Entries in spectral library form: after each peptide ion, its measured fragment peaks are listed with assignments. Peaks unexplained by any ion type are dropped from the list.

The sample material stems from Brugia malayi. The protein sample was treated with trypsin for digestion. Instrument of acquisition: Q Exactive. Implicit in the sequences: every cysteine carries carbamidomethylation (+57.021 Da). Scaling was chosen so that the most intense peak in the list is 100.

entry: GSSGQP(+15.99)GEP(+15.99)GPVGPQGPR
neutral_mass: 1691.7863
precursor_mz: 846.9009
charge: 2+
peaks:
  101.0706: 5  # immonium Q
  117.0653: 3  # a2
  127.0859: 2  # internal-GP-28
  143.0807: 5  # internal-P(+15.99)G-28
  145.0599: 10  # b2
  155.0816: 2  # internal-GP
  169.0610: 4  # internal-GE-18
  171.0766: 15  # internal-P(+15.99)G
  186.0876: 5  # internal-GQ
  187.0715: 4  # internal-GE
  214.0824: 10  # b3-18
  255.1086: 4  # internal-SGQ-18
  271.1039: 6  # b4-18
  272.1719: 3  # y2
  273.1194: 8  # internal-SGQ
  289.1143: 3  # b4
  300.1192: 16  # internal-P(+15.99)GE
  312.1668: 2  # y3-17
  329.1932: 5  # y3
  357.1409: 3  # internal-GEP(+15.99)G
  367.1979: 3  # internal-P(+15.99)GPV
  399.1626: 8  # b5-18
  400.1456: 4  # b5-17
  417.1729: 11  # b5
  489.2621: 11  # y10(2+)
  537.2781: 2  # y5-17
  554.3050: 7  # y5
  587.2426: 2  # b7
  594.2991: 4  # y6-17
  611.3262: 21  # y6
  638.8179: 18  # y13(2+)
  693.8426: 2  # y14-18(2+)
  698.2748: 4  # b8-18
  716.2849: 16  # b8
  807.4479: 8  # y8
  837.8926: 3  # parent-18(2+)
  864.4683: 7  # y9
  960.4902: 5  # y10-17
  977.5171: 100  # y10
  1082.4771: 2  # b12
  1106.5590: 4  # y11
  1163.5820: 8  # y12
  1258.6160: 2  # y13-18
  1259.6071: 3  # y13-17
  1276.6290: 86  # y13
Posterior probability: 90%